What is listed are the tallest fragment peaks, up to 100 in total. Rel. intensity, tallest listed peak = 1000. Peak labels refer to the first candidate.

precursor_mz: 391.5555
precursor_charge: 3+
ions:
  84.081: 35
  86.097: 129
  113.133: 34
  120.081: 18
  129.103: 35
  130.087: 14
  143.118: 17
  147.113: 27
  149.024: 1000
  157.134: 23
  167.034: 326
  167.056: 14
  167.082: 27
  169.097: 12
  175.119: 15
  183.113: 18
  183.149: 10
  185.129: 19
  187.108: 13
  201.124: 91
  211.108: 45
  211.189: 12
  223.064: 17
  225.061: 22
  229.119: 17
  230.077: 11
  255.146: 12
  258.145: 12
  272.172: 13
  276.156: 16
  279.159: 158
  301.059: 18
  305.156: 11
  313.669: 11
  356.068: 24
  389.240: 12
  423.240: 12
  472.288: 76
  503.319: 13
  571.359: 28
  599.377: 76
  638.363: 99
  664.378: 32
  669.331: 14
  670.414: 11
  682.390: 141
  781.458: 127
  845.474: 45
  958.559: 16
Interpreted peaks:
m/z 147.11: y1
m/z 276.16: y2
m/z 503.32: y4
m/z 845.47: y7
m/z 423.24: y7(2+)
m/z 958.56: y8
m/z 129.10: y1-H2O
m/z 130.09: y1-NH3
m/z 258.15: y2-H2O
m/z 599.38: y5-NH3
m/z 187.11: a2
m/z 84.08: immonium K-NH3
m/z 86.10: immonium L/I
Peptide: VDIDNIKVEK
Certainty: 90%
Molecular formula: C51H89N13O18; Theoretical neutral mass: 1171.6449 Da; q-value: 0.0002; From protein: Thermosome subunit (ths, A0A2K5ANY4); Residues: 200-209; Precursor neutral mass: 1171.645 Da; Residues whose order the peaks leave open: V1-D2, D4-I6, K7-V8

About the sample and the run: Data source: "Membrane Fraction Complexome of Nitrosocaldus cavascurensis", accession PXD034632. The sample analysed here came from Candidatus Nitrosocaldus cavascurensis. The sample: material: cell membrane fraction; medium: freshwater medium with 1 mM ammonium chloride and 1 mM pyruvate; setting: bioreactor batch culture at 68 °C, pH 7.0; extract: n-dodecyl-beta-D-maltoside solubilized membrane proteins, blue-native PAGE gel bands. Digest: trypsin. Which instrument? Q Exactive HF. Charge deconvolution was applied to those fragments whose charge was readable.